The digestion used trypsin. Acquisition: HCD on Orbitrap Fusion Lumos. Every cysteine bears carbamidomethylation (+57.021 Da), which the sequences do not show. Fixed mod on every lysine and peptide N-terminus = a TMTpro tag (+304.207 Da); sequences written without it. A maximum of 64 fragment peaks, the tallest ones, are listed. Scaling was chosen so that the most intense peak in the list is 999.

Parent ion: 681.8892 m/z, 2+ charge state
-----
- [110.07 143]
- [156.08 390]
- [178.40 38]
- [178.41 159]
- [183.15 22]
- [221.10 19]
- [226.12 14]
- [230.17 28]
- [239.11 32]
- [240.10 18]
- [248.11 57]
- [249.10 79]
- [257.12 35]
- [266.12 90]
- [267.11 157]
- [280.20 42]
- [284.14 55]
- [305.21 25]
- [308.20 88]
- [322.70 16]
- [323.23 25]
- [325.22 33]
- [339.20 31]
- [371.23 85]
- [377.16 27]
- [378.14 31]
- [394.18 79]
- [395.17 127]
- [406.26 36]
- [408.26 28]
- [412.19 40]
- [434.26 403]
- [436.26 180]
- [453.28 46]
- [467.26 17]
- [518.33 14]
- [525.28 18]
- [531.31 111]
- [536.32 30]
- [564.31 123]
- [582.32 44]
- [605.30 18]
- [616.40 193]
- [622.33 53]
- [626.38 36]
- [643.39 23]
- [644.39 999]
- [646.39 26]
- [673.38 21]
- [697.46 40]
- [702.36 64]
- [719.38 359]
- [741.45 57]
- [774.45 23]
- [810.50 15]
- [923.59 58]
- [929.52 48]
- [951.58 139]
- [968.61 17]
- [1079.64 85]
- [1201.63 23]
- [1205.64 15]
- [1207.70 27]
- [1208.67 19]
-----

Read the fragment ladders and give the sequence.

The neutral mass calculated from the precursor m/z 681.8892 and charge 2+ is 1361.764 Da.

The y series goes from the C-terminus, and its starting value is water plus a proton (19.018):
y1 156.08: +137.06 = H
y2 284.14: +128.06 = Q
y3 412.19: +128.05 = Q
y4 525.28: +113.09 = L/I
y5 622.33: +97.05 = P
y6 719.38: +97.05 = P
y8 929.52: +210.14 = tentatively L/I + P, order unknown
MH+ - last y ion: 433.25 = E with the terminal +304.21

b series, N-terminal residue first, counted from a proton (1.007):
b1 434.26: +433.25 = E with the terminal +304.21
b2 531.31: +97.05 = P
b3 644.39: +113.08 = L/I
b4 741.45: +97.06 = P
b6 951.58: +210.13 = tentatively L/I + P, order unknown
b7 1079.64: +128.06 = Q
b8 1207.70: +128.06 = Q
Beyond the last b ion, up to the whole peptide (MH+, less water): 137.06 = H

Matched peptide: EPLPPIQQH. Calculated mass: 1361.763 Da. Telling L from I takes more than these masses.

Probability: 99%
Matched peaks: {"110.07": "H immonium", "156.08": "y1", "257.12": "int QQ", "266.12": "y2-H2O", "267.11": "y2-NH3", "284.14": "y2", "305.21": "cleaved tag", "308.20": "int PLP", "339.20": "int PIQ", "394.18": "y3-H2O", "395.17": "y3-NH3", "406.26": "a1", "412.19": "y3", "434.26": "b1", "436.26": "int PPIQ", "467.26": "int PIQQ", "518.33": "int PLPPI", "525.28": "y4", "531.31": "b2", "564.31": "int PPIQQ", "605.30": "y5-NH3", "616.40": "a3", "622.33": "y5", "626.38": "b3-H2O", "644.39": "b3", "646.39": "int PLPPIQ", "673.38": "precursor-NH3^2", "702.36": "y6-NH3", "719.38": "y6", "741.45": "b4", "923.59": "a6", "929.52": "y8", "951.58": "b6", "1079.64": "b7", "1207.70": "b8"}